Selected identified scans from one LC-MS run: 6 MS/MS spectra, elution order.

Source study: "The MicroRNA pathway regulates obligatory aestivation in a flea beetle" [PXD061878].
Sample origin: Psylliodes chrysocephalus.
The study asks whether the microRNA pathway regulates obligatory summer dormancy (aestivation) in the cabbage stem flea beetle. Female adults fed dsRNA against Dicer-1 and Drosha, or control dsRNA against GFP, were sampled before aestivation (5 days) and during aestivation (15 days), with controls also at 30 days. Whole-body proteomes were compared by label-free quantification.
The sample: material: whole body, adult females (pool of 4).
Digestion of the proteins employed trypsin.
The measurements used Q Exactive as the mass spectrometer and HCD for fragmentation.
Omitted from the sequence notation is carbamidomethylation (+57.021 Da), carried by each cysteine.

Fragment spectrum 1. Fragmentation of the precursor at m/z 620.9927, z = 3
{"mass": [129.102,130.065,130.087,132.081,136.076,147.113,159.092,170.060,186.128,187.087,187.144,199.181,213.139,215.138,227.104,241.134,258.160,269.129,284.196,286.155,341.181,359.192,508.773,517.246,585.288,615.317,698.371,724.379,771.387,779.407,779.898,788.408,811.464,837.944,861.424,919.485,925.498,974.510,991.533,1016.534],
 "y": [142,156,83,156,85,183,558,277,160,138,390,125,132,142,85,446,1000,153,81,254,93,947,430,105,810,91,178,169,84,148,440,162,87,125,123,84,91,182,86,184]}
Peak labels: y1 (147.113), y3 (359.192), y5 (585.288), y6 (698.371), y8 (925.498), y13^2 (724.379), y14^2 (788.408), y15^2 (837.944), b2 (286.155), y1-H2O (129.102), y1-NH3 (130.087), y3-H2O (341.181), y14-H2O^2 (779.407), y14-NH3^2 (779.898), b9-NH3^2 (517.246), a2 (258.160), prec-NH3^3 (615.317), int. TL-CO (187.144), int. TL (215.138), int. PE (227.104), W immonium (159.092)
Sequence: WVQGTLNHNIIPEPDK
Match probability: 0.99
Could also be: n/a

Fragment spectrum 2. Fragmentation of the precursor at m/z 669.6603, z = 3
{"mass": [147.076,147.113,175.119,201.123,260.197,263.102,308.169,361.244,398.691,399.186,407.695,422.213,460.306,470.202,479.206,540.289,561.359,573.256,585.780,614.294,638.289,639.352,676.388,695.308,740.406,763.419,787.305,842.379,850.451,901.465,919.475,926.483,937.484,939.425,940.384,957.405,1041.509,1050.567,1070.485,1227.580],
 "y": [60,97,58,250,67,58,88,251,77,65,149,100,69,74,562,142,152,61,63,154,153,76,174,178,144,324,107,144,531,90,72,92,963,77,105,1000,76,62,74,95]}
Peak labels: y1 (147.113), y2 (260.197), y3 (361.244), y5 (561.359), y6 (676.388), y7 (763.419), y8 (850.451), y9 (937.484), y10 (1050.567), b3 (308.169), b4 (422.213), b6 (638.289), b7 (695.308), b8 (842.379), b9 (957.405), b9^2 (479.206), b10 (1070.485), y9-H2O (919.475), b9-NH3 (940.384), b9-H2O^2 (470.202), int. IS (201.123), int. FD (263.102)
Sequence: LGHNTDGFDISSSDTVTIK
Match probability: 0.99
Could also be: n/a

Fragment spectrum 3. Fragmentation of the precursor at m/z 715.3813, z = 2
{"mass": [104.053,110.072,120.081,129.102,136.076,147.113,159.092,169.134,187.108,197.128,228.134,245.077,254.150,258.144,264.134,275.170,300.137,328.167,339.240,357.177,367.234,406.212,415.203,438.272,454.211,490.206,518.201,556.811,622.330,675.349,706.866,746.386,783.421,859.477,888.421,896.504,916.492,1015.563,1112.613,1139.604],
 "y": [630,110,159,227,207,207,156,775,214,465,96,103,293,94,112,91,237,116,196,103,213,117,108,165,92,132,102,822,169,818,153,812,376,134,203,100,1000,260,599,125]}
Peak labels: y1 (147.113), y2 (275.170), y3 (406.212), y6 (675.349), y7 (746.386), y8 (859.477), y9 (916.492), y10 (1015.563), y11 (1112.613), y11^2 (556.811), y12^2 (622.330), b2 (187.108), b4 (415.203), y1-H2O (129.102), y2-NH3 (258.144), b3-H2O (300.137), prec-NH3^2 (706.866), int. PV-CO (169.134), int. PV (197.128), int. PVG (254.150), int. MPV (328.167), int. PVGI (367.234), int. PVGIA (438.272), M immonium (104.053)
Sequence: VSMPVGIAPTAMQK
Match probability: 0.99
Could also be: n/a

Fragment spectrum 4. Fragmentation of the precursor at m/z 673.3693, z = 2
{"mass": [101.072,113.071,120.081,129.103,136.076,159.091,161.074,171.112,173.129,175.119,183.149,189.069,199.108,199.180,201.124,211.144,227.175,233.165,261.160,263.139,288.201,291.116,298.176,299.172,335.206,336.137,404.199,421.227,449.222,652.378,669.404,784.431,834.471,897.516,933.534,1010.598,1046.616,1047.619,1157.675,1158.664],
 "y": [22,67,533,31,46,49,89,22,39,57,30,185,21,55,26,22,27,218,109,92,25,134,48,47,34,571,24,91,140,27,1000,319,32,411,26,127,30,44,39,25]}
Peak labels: y1 (175.119), y2 (288.201), y6 (669.404), y6^2 (335.206), y7 (784.431), y8 (897.516), y9 (1010.598), y10 (1157.675), b2 (189.069), b3 (336.137), b4 (449.222), y6-NH3 (652.378), a2 (161.074), a4 (421.227), int. GI (171.112), int. II-CO (199.180), int. II (227.175), int. FI-CO (233.165), int. FI (261.160), F immonium (120.081)
Sequence: GMFIIDPNGILR
Match probability: 0.99
Could also be: n/a

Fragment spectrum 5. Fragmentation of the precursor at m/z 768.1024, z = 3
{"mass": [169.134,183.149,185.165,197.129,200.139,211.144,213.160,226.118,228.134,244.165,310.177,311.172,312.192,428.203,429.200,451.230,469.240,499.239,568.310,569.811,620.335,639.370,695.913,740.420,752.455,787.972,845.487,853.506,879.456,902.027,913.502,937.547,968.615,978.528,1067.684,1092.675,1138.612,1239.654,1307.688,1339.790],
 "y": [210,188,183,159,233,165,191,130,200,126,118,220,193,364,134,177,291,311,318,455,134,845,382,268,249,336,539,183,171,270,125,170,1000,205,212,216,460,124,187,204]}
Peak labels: y2 (310.177), y7 (913.502), y9 (1138.612), y9^2 (569.811), y10 (1239.654), y10^2 (620.335), b2 (213.160), b7 (740.420), b8 (853.506), a2 (185.165), int. PIT (312.192), int. EELG (429.200)
Sequence: IVVEELGLPITPQEFLTIYK
Match probability: 0.90
Could also be: n/a

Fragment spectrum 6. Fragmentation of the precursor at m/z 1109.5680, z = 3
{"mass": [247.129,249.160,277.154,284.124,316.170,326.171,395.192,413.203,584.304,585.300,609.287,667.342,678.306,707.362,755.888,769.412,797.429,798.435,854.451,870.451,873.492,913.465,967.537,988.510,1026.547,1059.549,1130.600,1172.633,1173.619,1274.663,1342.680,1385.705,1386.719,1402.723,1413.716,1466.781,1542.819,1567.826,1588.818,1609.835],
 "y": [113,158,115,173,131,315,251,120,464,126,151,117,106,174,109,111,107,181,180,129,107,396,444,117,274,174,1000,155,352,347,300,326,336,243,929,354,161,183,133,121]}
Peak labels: y2 (247.129), y5 (584.304), y7 (798.435), y8 (913.465), y9 (1026.547), y10 (1173.619), y11 (1274.663), y12 (1402.723), y14 (1588.818), b2 (277.154), b7 (797.429), b8 (854.451), b9 (967.537), b10 (1130.600), b12 (1342.680), b13 (1413.716), b13^2 (707.362), b14^2 (755.888), b15 (1609.835), y12-NH3 (1385.705), a2 (249.160), int. PDA (284.124), int. PVE (326.171), int. PVES (413.203), int. PDAPVE (609.287), y12-NH3+i (1386.719)
Sequence: YIVNLGHGIYPDAPVESVQTFIDTIHSIDL
Match probability: 0.99
Could also be: n/a